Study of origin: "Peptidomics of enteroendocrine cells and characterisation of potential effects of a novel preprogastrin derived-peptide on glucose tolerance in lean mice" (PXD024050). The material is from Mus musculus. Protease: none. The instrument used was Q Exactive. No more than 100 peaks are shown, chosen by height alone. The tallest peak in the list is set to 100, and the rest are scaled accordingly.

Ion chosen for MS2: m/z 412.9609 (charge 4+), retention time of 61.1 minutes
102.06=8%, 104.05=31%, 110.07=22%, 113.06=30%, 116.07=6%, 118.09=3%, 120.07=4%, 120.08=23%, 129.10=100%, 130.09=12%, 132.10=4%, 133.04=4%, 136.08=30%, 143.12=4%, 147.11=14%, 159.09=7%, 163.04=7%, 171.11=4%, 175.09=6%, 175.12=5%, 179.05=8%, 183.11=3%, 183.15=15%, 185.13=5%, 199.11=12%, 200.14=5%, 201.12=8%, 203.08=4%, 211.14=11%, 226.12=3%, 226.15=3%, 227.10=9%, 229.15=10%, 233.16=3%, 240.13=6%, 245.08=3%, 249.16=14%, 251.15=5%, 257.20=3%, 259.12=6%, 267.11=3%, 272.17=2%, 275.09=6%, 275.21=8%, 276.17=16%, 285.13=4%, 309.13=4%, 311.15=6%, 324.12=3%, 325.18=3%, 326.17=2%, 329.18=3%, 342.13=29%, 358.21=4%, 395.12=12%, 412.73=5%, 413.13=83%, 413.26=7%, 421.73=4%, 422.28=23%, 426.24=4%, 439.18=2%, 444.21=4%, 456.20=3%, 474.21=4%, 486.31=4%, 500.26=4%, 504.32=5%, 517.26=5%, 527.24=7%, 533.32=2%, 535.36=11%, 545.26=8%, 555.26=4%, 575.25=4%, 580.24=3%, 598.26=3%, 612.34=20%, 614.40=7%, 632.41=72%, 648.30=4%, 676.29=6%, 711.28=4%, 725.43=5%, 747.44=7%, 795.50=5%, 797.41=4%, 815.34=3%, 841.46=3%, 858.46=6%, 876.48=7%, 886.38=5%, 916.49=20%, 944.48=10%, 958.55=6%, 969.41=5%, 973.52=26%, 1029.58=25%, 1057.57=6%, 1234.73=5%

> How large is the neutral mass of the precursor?
1647.814 Da = 4 × (m/z − 1.00728).

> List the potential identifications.
MAKEDTPEDPLFKK, 99%

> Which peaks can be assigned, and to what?
102.06 -> imm(E), 104.05 -> imm(M), 120.08 -> imm(F), 129.10 -> y1-H2O+, 130.09 -> y1-NH3+, 147.11 -> y1+, 175.09 -> a2+, 203.08 -> b2+, 257.20 -> y2-H2O+, 275.21 -> y2+, 324.12 -> int. PED-H2O, 325.18 -> y8+++, 326.17 -> int. DPL, 329.18 -> int. AKE, 342.13 -> int. PED, 358.21 -> int. PLF, 422.28 -> y3+, 439.18 -> int. PEDP, 444.21 -> int. AKED, 486.31 -> int. PLFK, 535.36 -> y4+, 575.25 -> b5+, 632.41 -> y5+, 648.30 -> a6+, 676.29 -> b6+, 747.44 -> y6+, 858.46 -> y7-H2O+, 876.48 -> y7+